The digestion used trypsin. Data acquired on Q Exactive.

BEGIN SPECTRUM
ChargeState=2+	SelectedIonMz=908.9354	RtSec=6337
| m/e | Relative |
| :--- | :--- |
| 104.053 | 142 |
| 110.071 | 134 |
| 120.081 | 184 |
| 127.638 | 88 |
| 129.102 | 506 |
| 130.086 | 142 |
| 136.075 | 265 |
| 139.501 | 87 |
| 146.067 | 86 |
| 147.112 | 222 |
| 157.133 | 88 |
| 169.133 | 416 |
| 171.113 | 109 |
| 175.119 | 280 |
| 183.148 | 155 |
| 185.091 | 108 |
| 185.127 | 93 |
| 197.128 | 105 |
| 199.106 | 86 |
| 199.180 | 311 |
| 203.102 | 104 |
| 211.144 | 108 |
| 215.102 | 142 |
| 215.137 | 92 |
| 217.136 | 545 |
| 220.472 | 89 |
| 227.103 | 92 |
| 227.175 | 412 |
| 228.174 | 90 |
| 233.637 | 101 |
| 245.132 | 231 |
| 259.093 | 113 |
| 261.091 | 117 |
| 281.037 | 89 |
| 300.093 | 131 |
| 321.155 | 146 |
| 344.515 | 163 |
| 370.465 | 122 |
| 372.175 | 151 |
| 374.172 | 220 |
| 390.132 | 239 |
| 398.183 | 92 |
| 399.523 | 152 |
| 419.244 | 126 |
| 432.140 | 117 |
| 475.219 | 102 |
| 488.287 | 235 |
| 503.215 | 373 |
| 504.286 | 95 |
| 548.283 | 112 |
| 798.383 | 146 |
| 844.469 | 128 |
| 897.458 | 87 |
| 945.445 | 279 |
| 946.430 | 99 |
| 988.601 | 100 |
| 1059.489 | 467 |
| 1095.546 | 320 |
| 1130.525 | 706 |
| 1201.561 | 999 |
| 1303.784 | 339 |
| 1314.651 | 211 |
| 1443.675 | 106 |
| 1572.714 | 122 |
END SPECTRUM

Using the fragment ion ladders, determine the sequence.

With m/z 908.9354 and charge 2+, the precursor has a neutral mass of 1815.856 Da.

Series: y; read from: C-terminus; start: water plus a proton (19.018):
y1 175.119: +156.101 = R
y3 419.244: +244.125 = possibly F + P, or L/I + M
y4 548.283: +129.039 = E
y6 798.383: +250.100 = possibly S + Y
y7 945.445: +147.062 = F
y8 1059.489: +114.044 = N
y9 1130.525: +71.036 = A
y10 1201.561: +71.036 = A
y11 1314.651: +113.090 = L/I
y12 1443.675: +129.024 = E
y13 1572.714: +129.039 = E
From the end of the y ladder to the whole peptide (MH+): 244.15 = a gap, left open

We read the b series from the N-terminus, starting from a proton (1.007):
b2 245.132: +244.125 = possibly F + P, or L/I + M
b3 374.172: +129.040 = E
b4 503.215: +129.043 = E

Reading, N- to C-terminus: [244.125]EELAANF[250.100]E[244.125]R (unresolved stretches are given as masses). I and L are not distinguished.

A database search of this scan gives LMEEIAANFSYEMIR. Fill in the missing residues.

LM weighs 244.125, for the gap of 244.125.
SY weighs 250.095, for the gap of 250.100.
MI weighs 244.125, for the gap of 244.125.
Total: 1815.854 Da calculated, 1815.856 Da from the precursor.

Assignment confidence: 99%
Peaks accounted for: {"104.053": "imm. M", "120.081": "imm. F", "136.075": "imm. Y", "157.133": "internal-IA-CO", "175.119": "y1+", "185.127": "internal-IA", "217.136": "a2+", "245.132": "b2+", "259.093": "internal-EE", "261.091": "internal-ME", "372.175": "internal-EEI", "374.172": "b3+", "390.132": "internal-MEE", "419.244": "y3+", "475.219": "a4+", "503.215": "b4+", "548.283": "y4+", "798.383": "y6+", "945.445": "y7+", "1059.489": "y8+", "1130.525": "y9+", "1201.561": "y10+", "1314.651": "y11+", "1443.675": "y12+", "1572.714": "y13+"}